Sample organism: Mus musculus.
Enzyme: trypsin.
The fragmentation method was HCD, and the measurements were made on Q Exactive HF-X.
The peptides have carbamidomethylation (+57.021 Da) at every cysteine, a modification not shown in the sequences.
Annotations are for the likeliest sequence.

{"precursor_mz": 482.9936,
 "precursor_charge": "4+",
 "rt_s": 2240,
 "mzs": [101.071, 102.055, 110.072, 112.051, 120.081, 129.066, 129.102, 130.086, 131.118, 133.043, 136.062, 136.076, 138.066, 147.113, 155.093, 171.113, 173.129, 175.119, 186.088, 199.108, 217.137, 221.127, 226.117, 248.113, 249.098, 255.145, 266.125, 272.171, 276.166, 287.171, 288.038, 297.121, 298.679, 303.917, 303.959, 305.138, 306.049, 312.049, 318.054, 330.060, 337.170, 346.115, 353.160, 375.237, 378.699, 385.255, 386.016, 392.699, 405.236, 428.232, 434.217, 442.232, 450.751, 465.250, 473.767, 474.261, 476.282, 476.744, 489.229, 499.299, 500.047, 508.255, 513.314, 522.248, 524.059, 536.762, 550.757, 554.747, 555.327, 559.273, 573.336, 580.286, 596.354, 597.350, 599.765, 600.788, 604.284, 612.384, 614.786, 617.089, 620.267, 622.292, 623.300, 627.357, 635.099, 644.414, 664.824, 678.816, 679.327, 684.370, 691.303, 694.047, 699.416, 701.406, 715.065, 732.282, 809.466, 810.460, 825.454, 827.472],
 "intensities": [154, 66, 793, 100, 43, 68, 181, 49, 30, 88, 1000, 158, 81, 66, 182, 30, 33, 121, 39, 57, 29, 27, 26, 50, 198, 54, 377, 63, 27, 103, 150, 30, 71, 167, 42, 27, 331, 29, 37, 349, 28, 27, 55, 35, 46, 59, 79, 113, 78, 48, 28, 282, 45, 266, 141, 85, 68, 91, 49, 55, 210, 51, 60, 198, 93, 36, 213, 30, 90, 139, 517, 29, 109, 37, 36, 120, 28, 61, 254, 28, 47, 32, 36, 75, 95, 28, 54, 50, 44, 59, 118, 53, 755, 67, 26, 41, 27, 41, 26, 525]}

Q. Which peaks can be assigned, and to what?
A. y1 +R = 175.119, y2 +T = 276.166, y3 +V = 375.237, y4 +T = 476.282, y5 +P = 573.336, y5++ = 287.171, b6++ = 392.699, b7++ +V = 442.232, b8++ +C = 522.248, b9++ +G = 550.757, b10++ +Q = 614.786, b11++ +Q = 678.816, y5-H2O = 555.327, y6-NH3 = 684.370, imm. Q = 101.071, imm. C(cam) = 133.043

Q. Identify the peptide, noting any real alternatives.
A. RRPDCVVCGQQPTVTR
Confidence: 99%
Probable co-eluting peptide: HQSVQLPR (2+), giving b2 = 266.125, y2 = 272.171, b3 = 353.160, y3 = 385.255, y4 = 513.314, b5 = 580.286, y5 = 612.384, y6 = 699.416, y7 = 827.472